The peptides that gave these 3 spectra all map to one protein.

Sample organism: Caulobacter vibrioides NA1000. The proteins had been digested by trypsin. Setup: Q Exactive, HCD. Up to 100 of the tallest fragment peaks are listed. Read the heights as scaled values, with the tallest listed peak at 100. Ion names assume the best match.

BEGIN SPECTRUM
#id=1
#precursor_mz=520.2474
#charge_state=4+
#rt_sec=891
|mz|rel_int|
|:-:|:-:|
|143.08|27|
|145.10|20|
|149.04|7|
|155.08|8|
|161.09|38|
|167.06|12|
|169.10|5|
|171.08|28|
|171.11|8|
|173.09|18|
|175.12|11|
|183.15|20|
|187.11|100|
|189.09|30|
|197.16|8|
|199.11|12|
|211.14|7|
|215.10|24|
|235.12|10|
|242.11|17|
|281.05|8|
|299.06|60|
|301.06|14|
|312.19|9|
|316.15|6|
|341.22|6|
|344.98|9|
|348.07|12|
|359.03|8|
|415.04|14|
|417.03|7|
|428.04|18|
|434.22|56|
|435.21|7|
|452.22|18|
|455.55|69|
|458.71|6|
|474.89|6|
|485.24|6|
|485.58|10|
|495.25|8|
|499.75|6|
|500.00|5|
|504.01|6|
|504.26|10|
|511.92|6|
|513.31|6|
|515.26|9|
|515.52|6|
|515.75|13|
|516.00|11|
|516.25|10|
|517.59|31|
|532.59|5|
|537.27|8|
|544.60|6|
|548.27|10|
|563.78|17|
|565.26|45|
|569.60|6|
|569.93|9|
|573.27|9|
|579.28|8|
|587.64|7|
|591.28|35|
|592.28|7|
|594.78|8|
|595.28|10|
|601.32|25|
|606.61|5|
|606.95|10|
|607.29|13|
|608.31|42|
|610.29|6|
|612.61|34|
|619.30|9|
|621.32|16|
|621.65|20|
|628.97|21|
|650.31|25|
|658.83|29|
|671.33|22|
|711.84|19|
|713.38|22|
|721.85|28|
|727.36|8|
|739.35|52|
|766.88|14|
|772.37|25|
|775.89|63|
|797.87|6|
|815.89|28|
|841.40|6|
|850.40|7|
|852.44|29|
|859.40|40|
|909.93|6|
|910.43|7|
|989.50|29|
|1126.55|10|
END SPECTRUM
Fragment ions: a_2 (161.09); b_2-H2O (171.08); y_1 (175.12); b_2 (189.09); b_3-H2O (242.11); y_3-H2O (434.22); y_3 (452.22); y_8^2+ (495.25); y_9^2+ (563.78); y_15^3+ (573.27); y_16^3+ (606.95); y_16^3+ isotope (607.29); y_5 (608.31); y_10-NH3^2+ (619.30); y_11^2+ (671.33); y_12^2+ (721.85); y_6 (739.35); y_13^2+ (772.37); y_14^2+ (815.89); y_15-H2O^2+ (850.40); y_7 (852.44); y_15^2+ (859.40); y_16^2+ (909.93); y_16^2+ isotope (910.43); y_8 (989.50); y_9 (1126.55)
Ranking:
* STATSSTTSQHHIMGVYNR (0.99)

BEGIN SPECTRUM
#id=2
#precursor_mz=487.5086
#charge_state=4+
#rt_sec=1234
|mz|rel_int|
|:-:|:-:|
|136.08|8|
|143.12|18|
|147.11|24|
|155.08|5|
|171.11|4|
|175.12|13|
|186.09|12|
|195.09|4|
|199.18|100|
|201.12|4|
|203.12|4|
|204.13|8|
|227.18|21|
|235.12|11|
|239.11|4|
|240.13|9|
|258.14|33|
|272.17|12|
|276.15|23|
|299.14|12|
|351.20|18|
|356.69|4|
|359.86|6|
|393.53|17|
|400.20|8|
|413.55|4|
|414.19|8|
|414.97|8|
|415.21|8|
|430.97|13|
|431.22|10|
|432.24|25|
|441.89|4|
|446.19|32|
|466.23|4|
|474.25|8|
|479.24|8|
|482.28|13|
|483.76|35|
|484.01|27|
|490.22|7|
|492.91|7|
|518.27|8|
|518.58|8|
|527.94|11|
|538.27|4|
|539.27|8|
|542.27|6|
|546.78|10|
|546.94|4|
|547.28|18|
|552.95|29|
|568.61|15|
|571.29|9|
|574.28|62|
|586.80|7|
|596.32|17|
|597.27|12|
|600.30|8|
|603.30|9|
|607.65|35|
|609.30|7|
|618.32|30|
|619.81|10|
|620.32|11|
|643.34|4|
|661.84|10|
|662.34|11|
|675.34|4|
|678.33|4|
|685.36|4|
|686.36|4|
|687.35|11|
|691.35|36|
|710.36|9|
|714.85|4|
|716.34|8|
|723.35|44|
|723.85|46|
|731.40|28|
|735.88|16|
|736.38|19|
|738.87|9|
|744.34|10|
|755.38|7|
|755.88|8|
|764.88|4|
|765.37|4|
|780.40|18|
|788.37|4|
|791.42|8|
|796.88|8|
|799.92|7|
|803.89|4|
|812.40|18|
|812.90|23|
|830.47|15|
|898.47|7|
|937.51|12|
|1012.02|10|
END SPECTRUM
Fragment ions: y_1 (147.11); a_2 (199.18); b_2 (227.18); y_2-H2O (258.14); y_2 (276.15); y_14^4+ (430.97); y_14^4+ isotope (431.22); y_4 (547.28); y_14^3+ (574.28); y_5 (618.32); y_6 (731.40); internal-PNNRDF (744.34); y_12^2+ (755.38); y_13-CH4SO^2+ (780.40); y_13-NH3^2+ (803.89); y_13^2+ (812.40); y_13^2+ isotope (812.90); y_7 (830.47)
Ranking:
* LIPNNRDFM[Oxidation]VLARDEK (0.99)

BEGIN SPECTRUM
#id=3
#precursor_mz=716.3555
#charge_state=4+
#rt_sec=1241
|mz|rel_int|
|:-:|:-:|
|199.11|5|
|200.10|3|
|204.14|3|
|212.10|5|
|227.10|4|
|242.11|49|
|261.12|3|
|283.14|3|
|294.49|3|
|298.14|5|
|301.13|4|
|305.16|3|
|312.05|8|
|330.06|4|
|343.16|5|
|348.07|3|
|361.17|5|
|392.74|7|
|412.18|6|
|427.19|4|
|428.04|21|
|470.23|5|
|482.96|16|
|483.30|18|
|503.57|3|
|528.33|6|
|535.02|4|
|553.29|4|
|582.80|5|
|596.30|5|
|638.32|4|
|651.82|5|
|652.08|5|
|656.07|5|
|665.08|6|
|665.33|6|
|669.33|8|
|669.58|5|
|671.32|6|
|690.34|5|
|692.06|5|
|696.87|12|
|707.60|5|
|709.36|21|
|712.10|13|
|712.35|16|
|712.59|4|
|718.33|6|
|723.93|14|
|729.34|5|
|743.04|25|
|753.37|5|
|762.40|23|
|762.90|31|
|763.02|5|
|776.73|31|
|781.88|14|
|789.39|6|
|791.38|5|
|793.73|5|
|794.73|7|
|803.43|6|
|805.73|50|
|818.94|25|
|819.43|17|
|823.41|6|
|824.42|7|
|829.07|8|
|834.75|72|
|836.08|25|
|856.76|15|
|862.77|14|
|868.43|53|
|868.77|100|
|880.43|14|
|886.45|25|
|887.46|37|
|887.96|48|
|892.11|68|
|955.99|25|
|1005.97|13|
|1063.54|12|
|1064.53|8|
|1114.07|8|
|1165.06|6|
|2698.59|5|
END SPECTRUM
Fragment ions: b_3-H2O (242.11); b_4-H2O (343.16); b_4 (361.17); y_24^4+ (669.33); y_24^4+ isotope (669.58); y_12^2+ (696.87); y_18^3+ (709.36); prec-NH3^4+ (712.10); prec-NH3^4+ isotope (712.35); y_19^3+ (743.04); y_13-H2O^2+ (753.37); y_13^2+ (762.40); y_13^2+ isotope (762.90); y_20^3+ (776.73); y_7 (803.43); y_21^3+ (805.73); y_14^2+ (818.94); y_22^3+ (834.75); y_23^3+ (868.43); y_23^3+ isotope (868.77); y_15^2+ (887.46); y_15^2+ isotope (887.96); y_24^3+ (892.11); y_16^2+ (955.99); y_18^2+ (1063.54); y_19^2+ (1114.07)
Ranking:
* STATSSTTSQHHIMGVYNRAPLAFER (0.99)

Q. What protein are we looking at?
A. Acetylornithine aminotransferase 2 (argD2, Q9A652).

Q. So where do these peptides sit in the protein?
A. STATSSTTSQHHIMGVYNR (2-20), STATSSTTSQHHIMGVYNRAPLAFER (2-27), LIPNNRDFMVLARDEK (346-361).

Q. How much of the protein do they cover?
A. Covered: 42 of 405 residues = 10%.